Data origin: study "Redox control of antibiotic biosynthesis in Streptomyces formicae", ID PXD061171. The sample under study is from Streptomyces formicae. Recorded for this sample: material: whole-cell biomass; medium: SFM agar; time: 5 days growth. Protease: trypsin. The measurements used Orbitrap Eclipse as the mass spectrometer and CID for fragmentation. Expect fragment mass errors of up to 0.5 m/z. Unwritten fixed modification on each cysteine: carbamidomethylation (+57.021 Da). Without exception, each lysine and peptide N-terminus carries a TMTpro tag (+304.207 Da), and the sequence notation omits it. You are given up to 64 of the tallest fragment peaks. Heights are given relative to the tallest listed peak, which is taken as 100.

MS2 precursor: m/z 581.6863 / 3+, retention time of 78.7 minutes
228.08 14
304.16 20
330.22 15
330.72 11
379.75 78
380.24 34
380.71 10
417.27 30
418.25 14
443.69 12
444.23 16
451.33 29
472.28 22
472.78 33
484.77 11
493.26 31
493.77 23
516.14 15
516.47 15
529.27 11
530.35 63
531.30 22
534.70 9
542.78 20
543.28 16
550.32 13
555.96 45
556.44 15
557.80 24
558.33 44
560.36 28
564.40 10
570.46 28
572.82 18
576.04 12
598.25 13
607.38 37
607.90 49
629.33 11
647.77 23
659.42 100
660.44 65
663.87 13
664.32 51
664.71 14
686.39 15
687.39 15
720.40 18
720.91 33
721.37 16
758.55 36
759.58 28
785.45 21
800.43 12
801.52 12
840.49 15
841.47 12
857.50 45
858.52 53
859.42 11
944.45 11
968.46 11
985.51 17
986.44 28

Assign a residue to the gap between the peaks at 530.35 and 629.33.
The observed gap, 98.98, agrees with the residue mass of valine (V), 99.07.

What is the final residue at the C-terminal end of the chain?
R, arginine.

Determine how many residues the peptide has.
Length: 14 residues.

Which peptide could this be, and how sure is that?
ALAVVQGNGVLLER [confident, 99%]

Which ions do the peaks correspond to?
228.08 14 none
304.16 20 y2
330.22 15 none
330.72 11 none
379.75 78 none
380.24 34 none
380.71 10 none
417.27 30 y3
418.25 14 none
443.69 12 none
444.23 16 none
451.33 29 none
472.28 22 none
472.78 33 b7++
484.77 11 none
493.26 31 y9++
493.77 23 none
516.14 15 none
516.47 15 none
529.27 11 b8++
530.35 63 y4
531.30 22 y4 iso1
534.70 9 none
542.78 20 y10++
543.28 16 none
550.32 13 none
555.96 45 none
556.44 15 none
557.80 24 none
558.33 44 b9++
560.36 28 b3
564.40 10 none
570.46 28 none
572.82 18 none
576.04 12 precursor-H2O+++
598.25 13 none
607.38 37 b10++
607.90 49 none
629.33 11 y5
647.77 23 none
659.42 100 b4
660.44 65 none
663.87 13 none
664.32 51 b11++
664.71 14 none
686.39 15 y6
687.39 15 none
720.40 18 none
720.91 33 b12++
721.37 16 none
758.55 36 b5
759.58 28 none
785.45 21 b13++
800.43 12 y7
801.52 12 none
840.49 15 y8-NH3
841.47 12 none
857.50 45 y8
858.52 53 none
859.42 11 none
944.45 11 none
968.46 11 none
985.51 17 y9
986.44 28 none

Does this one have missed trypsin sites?
None were missed.

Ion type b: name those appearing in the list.
b3, b4, b5, b7, b8, b9, b10, b11, b12 and b13.

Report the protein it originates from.
histidine kinase (KY5_5992, A0A291QGS2), residues 297 to 310.